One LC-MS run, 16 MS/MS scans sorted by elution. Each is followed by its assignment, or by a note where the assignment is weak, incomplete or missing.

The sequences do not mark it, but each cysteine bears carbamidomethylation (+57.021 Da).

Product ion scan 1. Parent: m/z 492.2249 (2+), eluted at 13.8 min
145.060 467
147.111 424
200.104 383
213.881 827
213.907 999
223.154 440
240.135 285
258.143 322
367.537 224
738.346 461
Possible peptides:
  SGTSDNFQK	highly likely, 90%
Intensity explained: 35%; Backbone bonds with an ion: 3 of 8; Organism: Mycobacterium tuberculosis
Assigned peaks:
| m/z | ion |
|---|---|
| 145.060 | b2 |
| 147.111 | y1 |
| 258.143 | y2-NH3 |
| 738.346 | y6 |

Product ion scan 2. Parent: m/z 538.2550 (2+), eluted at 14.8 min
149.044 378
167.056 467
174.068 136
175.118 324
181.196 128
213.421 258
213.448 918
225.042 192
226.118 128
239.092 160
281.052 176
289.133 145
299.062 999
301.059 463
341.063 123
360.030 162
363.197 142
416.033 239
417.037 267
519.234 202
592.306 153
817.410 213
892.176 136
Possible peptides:
  [+42.0106]-TDPQTQSTR	highly likely, 90%
Intensity explained: 13%; Backbone bonds with an ion: 4 of 8
Assigned peaks:
| m/z | ion |
|---|---|
| 175.118 | y1 |
| 363.197 | y3 |
| 592.306 | y5 |
| 817.410 | y7 |

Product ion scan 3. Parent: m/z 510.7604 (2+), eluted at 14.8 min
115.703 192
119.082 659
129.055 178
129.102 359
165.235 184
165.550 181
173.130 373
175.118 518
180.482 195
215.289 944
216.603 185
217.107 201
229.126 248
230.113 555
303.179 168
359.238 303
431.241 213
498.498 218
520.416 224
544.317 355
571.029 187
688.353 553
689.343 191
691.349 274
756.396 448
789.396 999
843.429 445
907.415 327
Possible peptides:
  ISEM[+15.9949]IQQR	almost certain, 99%
Intensity explained: 32%; Backbone bonds with an ion: 6 of 7; Organism: Mycobacterium tuberculosis
Assigned peaks:
| m/z | ion |
|---|---|
| 173.130 | a2 |
| 175.118 | y1 |
| 303.179 | y2 |
| 431.241 | y3 |
| 544.317 | y4 |
| 691.349 | y5 |
| 756.396 | y6-CH4SO |
| 843.429 | y7-CH4SO |
| 907.415 | y7 |

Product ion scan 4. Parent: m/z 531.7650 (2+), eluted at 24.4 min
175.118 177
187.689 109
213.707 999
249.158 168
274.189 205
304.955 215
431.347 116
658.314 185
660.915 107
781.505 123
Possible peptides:
  LYQPGDDVR	highly likely, 90%
Intensity explained: 31%; Backbone bonds with an ion: 3 of 8; Organism: Mycobacterium tuberculosis
Assigned peaks:
| m/z | ion |
|---|---|
| 175.118 | y1 |
| 249.158 | a2 |
| 274.189 | y2 |
| 658.314 | y6 |

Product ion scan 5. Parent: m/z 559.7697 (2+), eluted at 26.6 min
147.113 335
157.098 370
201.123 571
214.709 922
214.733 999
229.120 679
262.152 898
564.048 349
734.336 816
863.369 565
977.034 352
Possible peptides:
  GVVEVEEDSR	highly likely, 90%
Intensity explained: 39%; Backbone bonds with an ion: 4 of 9; Organism: Mycobacterium tuberculosis
Assigned peaks:
| m/z | ion |
|---|---|
| 157.098 | b2 |
| 262.152 | y2 |
| 734.336 | y6 |
| 863.369 | y7 |

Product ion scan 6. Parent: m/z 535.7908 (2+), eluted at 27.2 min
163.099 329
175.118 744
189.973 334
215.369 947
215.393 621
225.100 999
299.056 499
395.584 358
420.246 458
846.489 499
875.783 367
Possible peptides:
  SHFGASLPVR	about even, 60%
Assigned peaks:
| m/z | ion |
|---|---|
| 175.118 | y1 |
| 225.100 | b2 |
| 846.489 | y8 |

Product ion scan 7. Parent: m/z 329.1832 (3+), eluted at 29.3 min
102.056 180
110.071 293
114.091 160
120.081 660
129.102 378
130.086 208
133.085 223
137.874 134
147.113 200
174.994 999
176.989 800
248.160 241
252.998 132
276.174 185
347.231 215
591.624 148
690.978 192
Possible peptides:
  KFSFEVTK	almost certain, 99%
Intensity explained: 42%; Backbone bonds with an ion: 4 of 7
Assigned peaks:
| m/z | ion |
|---|---|
| 102.056 | imm. E |
| 120.081 | imm. F |
| 129.102 | y1-H2O |
| 130.086 | y1-NH3 |
| 147.113 | y1 |
| 248.160 | y2 |
| 276.174 | b2 |
| 347.231 | y3 |

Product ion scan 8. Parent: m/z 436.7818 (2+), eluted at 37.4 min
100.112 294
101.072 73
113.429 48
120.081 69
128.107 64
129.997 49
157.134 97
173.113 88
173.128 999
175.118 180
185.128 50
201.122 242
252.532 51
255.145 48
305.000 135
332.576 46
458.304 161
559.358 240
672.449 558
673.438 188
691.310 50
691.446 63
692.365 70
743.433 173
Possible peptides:
  TVLTLAVR	almost certain, 99%
Intensity explained: 63%; Backbone bonds with an ion: 4 of 7; Organism: Mycobacterium tuberculosis
Assigned peaks:
| m/z | ion |
|---|---|
| 157.134 | LA-CO internal |
| 173.128 | a2 |
| 175.118 | y1 |
| 185.128 | LA internal |
| 201.122 | b2 |
| 458.304 | y4 |
| 559.358 | y5 |
| 672.449 | y6 |

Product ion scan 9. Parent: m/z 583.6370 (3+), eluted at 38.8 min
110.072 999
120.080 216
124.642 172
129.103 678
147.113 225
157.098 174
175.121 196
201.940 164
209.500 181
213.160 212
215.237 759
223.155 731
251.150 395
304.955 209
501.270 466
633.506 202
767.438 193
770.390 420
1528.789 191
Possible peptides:
  HIGVEYAHILDPEQK	highly likely, 90%
Intensity explained: 60%; Backbone bonds with an ion: 4 of 14; Organism: Mycobacterium tuberculosis
Assigned peaks:
| m/z | ion |
|---|---|
| 110.072 | imm. H |
| 129.103 | y1-H2O |
| 147.113 | y1 |
| 157.098 | GV internal |
| 223.155 | a2 |
| 251.150 | b2 |
| 501.270 | y4 |
| 770.390 | b7 |

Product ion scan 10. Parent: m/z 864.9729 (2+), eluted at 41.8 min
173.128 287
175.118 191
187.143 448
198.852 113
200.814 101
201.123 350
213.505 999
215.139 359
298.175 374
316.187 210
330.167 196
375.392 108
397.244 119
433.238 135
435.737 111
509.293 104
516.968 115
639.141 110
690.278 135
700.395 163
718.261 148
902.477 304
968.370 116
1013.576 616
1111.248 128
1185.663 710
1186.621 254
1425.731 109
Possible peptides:
  TITVEPSVTTGPIAGSAK	highly likely, 90%
Intensity explained: 47%; Backbone bonds with an ion: 6 of 17; Organism: Mycobacterium tuberculosis
Assigned peaks:
| m/z | ion |
|---|---|
| 187.143 | a2 |
| 201.123 | y2-NH3 |
| 215.139 | b2 |
| 298.175 | b3-H2O |
| 316.187 | b3 |
| 330.167 | TVE internal |
| 397.244 | b4-H2O |
| 433.238 | y5 |
| 700.395 | y8 |
| 902.477 | y10 |
| 1185.663 | y13 |

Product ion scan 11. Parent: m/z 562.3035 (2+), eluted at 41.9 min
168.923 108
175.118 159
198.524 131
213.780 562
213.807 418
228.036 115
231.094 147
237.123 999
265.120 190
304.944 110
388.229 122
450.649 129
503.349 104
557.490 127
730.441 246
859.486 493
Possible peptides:
  TYETILVER	highly likely, 90%
Intensity explained: 50%; Backbone bonds with an ion: 3 of 8; Organism: Mycobacterium tuberculosis
Assigned peaks:
| m/z | ion |
|---|---|
| 175.118 | y1 |
| 237.123 | a2 |
| 265.120 | b2 |
| 730.441 | y6 |
| 859.486 | y7 |

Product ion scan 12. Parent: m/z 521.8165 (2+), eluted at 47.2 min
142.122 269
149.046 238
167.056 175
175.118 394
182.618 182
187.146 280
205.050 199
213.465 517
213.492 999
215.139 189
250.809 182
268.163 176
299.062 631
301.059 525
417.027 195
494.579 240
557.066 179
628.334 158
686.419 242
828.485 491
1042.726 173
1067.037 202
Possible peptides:
  LTAAGLVLER	highly likely, 90%
Intensity explained: 26%; Backbone bonds with an ion: 3 of 9
Assigned peaks:
| m/z | ion |
|---|---|
| 175.118 | y1 |
| 187.146 | a2 |
| 215.139 | b2 |
| 268.163 | b3-H2O |
| 686.419 | y6 |
| 828.485 | y8 |

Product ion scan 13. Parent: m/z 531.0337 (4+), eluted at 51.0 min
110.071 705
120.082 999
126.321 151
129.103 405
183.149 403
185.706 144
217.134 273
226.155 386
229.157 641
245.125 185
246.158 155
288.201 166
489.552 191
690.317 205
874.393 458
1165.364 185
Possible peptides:
  FPLGLIHPFPKPSDAEEAR	about even, 60%
Assigned peaks:
| m/z | ion |
|---|---|
| 110.071 | imm. H |
| 120.082 | imm. F |
| 217.134 | a2 |
| 226.155 | PK internal |
| 245.125 | b2 |
| 246.158 | y2 |
| 690.317 | y6 |
| 874.393 | y8 |

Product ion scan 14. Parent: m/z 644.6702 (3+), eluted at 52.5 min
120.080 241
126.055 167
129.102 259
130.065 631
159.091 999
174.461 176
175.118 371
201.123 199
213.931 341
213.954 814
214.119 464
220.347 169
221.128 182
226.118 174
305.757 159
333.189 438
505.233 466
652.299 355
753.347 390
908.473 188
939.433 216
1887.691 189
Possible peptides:
  VNVKPQVDLWTFGDTGR	highly likely, 90%
Intensity explained: 54%; Backbone bonds with an ion: 7 of 16; Organism: Mycobacterium tuberculosis
Assigned peaks:
| m/z | ion |
|---|---|
| 120.080 | imm. F |
| 159.091 | imm. W |
| 175.118 | y1 |
| 214.119 | b2 |
| 226.118 | PQ internal |
| 333.189 | y3 |
| 505.233 | y5 |
| 652.299 | y6 |
| 753.347 | y7 |
| 939.433 | y8 |

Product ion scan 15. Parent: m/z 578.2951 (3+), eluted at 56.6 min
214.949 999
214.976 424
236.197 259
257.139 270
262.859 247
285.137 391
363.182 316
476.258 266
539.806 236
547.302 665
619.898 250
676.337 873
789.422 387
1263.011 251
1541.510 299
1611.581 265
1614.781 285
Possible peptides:
  HFTDKSDLLEAIGMR	highly likely, 90%
Intensity explained: 47%; Backbone bonds with an ion: 6 of 14
Assigned peaks:
| m/z | ion |
|---|---|
| 257.139 | a2 |
| 285.137 | b2 |
| 363.182 | y3 |
| 476.258 | y4 |
| 547.302 | y5 |
| 676.337 | y6 |
| 789.422 | y7 |

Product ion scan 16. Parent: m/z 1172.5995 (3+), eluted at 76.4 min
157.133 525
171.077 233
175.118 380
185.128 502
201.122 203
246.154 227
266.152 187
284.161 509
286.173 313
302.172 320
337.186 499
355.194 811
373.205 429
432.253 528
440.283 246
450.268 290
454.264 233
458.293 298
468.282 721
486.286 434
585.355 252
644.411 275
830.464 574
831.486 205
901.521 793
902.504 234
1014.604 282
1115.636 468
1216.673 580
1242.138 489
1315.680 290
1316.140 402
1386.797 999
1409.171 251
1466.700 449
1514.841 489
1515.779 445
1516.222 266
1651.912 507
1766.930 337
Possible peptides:
  ALTSLVDWFGTMAQDLDHQGLTTLAGELVSVAR	almost certain, 99%
Intensity explained: 79%; Backbone bonds with an ion: 20 of 32; Organism: Mycobacterium tuberculosis
Assigned peaks:
| m/z | ion |
|---|---|
| 157.133 | a2 |
| 175.118 | y1 |
| 185.128 | b2 |
| 201.122 | SL internal |
| 246.154 | y2 |
| 284.161 | LTS-H2O internal |
| 286.173 | b3 |
| 302.172 | LTS internal |
| 355.194 | b4-H2O |
| 373.205 | b4 |
| 432.253 | y4 |
| 458.293 | a5 |
| 468.282 | b5-H2O |
| 486.286 | b5 |
| 585.355 | b6 |
| 644.411 | y6 |
| 830.464 | y8 |
| 901.521 | y9 |
| 1014.604 | y10 |
| 1115.636 | y11 |
| 1216.673 | y12 |
| 1242.138 | y24²⁺ |
| 1315.680 | y25²⁺ |
| 1386.797 | y14 |
| 1514.841 | y15 |
| 1515.779 | y28²⁺ |
| 1651.912 | y16 |
| 1766.930 | y17 |

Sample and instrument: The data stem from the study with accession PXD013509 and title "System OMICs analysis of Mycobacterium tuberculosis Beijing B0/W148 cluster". Species: Mycobacterium tuberculosis. Recorded for this sample: material: cells; medium: Middlebrook 7H9 with OADC; extract: whole-cell lysate, in-gel trypsin digest. Proteolysis: trypsin. MS instrument: Q Exactive.